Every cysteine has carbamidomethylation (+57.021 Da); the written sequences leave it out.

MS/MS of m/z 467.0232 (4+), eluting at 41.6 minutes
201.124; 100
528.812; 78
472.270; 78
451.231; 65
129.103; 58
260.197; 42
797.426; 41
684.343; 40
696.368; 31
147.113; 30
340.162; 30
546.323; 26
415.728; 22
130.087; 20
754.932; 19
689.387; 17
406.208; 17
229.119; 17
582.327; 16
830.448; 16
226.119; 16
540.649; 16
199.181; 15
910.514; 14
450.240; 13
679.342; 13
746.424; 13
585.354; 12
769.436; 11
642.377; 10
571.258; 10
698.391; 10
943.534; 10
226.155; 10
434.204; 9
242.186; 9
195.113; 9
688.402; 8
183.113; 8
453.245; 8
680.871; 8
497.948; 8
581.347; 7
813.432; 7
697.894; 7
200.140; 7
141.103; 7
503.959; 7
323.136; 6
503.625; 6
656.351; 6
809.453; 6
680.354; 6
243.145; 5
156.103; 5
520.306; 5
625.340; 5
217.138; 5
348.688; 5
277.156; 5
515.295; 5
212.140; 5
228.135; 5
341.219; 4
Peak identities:
  147.11 y1
  260.20 y2
  830.45 y7
  415.73 y7^2
  943.53 y8
  472.27 y8^2
  528.81 y9^2
  585.35 y10^2
  642.38 y11^2
  754.93 y13^2
  503.63 y13^3
  546.32 y14^3
  229.12 b2
  582.33 b5
  696.37 b6
  348.69 b6^2
  809.45 b7
  129.10 y1-H2O
  130.09 y1-NH3
  242.19 y2-H2O
  698.39 y6-H2O
  697.89 y12-NH3^2
  746.42 y13-NH3^2
  679.34 b6-NH3
  201.12 a2
  200.14 int(NL-CO)
  226.12 int(PQ)
  226.16 int(KP)
  228.14 int(NL)
  340.16 int(PQN)
  341.22 int(NLL)
  453.25 int(PQNL)
  503.96 y13^3 M+1
Sequence: DLKPQNLLINRNGELK
Reliability: 0.99
Molecular formula: C81H141N25O25
Calculated mass: 1864.0530 Da
Precursor error: +5.7 ppm
Share of listed intensity explained: 66%
Backbone bonds with an ion: 9 of 15
Protein: Cyclin-dependent kinase 5 (CDK5, Q00535)
Measured neutral mass: 1864.064 Da

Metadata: The sample was obtained from Homo sapiens. The proteins were cleaved with trypsin. Precursors were fragmented using HCD.